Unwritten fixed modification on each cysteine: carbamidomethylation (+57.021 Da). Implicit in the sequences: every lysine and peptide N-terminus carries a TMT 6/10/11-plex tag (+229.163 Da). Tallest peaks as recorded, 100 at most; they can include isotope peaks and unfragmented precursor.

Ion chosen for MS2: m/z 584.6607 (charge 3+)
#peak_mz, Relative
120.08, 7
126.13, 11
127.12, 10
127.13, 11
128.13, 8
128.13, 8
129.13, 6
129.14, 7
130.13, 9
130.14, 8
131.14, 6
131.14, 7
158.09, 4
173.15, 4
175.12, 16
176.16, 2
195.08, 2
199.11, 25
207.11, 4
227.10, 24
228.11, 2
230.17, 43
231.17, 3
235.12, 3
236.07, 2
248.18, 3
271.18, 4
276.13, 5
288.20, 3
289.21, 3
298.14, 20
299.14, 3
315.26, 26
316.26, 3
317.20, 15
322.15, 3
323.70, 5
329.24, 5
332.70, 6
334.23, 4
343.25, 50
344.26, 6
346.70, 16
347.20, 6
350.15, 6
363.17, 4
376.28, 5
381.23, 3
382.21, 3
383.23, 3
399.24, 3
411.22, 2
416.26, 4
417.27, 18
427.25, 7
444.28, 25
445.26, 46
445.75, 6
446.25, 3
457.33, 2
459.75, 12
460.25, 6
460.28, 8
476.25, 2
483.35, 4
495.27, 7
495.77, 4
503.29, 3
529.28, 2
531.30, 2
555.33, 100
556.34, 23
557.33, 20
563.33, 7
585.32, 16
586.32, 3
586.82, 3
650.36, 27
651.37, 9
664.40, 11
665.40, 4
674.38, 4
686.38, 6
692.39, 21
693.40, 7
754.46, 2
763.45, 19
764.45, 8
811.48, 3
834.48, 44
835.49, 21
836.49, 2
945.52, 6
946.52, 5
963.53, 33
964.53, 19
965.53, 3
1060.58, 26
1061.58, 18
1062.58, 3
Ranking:
  IPDHPEALSFQIR, 99%
Molecular formula: C77[13C]4H127N20[15N]O22
Calculated mass: 1750.9569 Da
Backbone bonds with an ion: 11 of 12
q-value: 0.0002
Residues the ladder does not order: P2-D3
Peak identities: 120.08 is immonium F | 126.13 is reporter | 127.12 is reporter | 127.13 is reporter | 128.13 is reporter | 128.13 is reporter | 129.13 is reporter | 129.14 is reporter | 130.13 is reporter | 130.14 is reporter | 131.14 is reporter | 131.14 is reporter | 158.09 is y1-NH3 | 175.12 is y1 | 199.11 is int(PE-CO) | 227.10 is int(PE) | 228.11 is int(PE)+i | 230.17 is cleaved tag | 231.17 is cleaved tag+i | 235.12 is int(HP) | 271.18 is y2-NH3 | 276.13 is int(FQ) | 288.20 is y2 | 298.14 is int(PEA) | 299.14 is int(PEA)+i | 315.26 is a1 | 316.26 is a1+i | 343.25 is b1 | 344.26 is b1+i | 346.70 is b4²⁺ | 347.20 is b4²⁺+i | 350.15 is int(PDH) | 363.17 is int(SFQ) | 399.24 is y3-NH3 | 411.22 is int(PEAL) | 416.26 is y3 | 459.75 is b6²⁺ | 460.25 is b6²⁺+i | 476.25 is int(LSFQ) | 495.27 is b7²⁺ | 495.77 is b7²⁺+i | 555.33 is b3 | 556.34 is b3+i | 563.33 is y4 | 650.36 is y5 | 651.37 is y5+i | 664.40 is a4 | 665.40 is a4+i | 674.38 is b4-H2O | 692.39 is b4 | 693.40 is b4+i | 763.45 is y6 | 764.45 is y6+i | 834.48 is y7 | 835.49 is y7+i | 836.49 is y7+2i | 945.52 is y8-H2O | 946.52 is y8-H2O+i | 963.53 is y8 | 964.53 is y8+i | 965.53 is y8+2i | 1060.58 is y9 | 1061.58 is y9+i | 1062.58 is y9+2i

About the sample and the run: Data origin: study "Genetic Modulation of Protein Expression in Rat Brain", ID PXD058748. Sampled organism(s): Rattus norvegicus. Recorded for this sample: material: whole brain. Digested with trypsin. MS2 spectra: HCD, acquired on Orbitrap Fusion.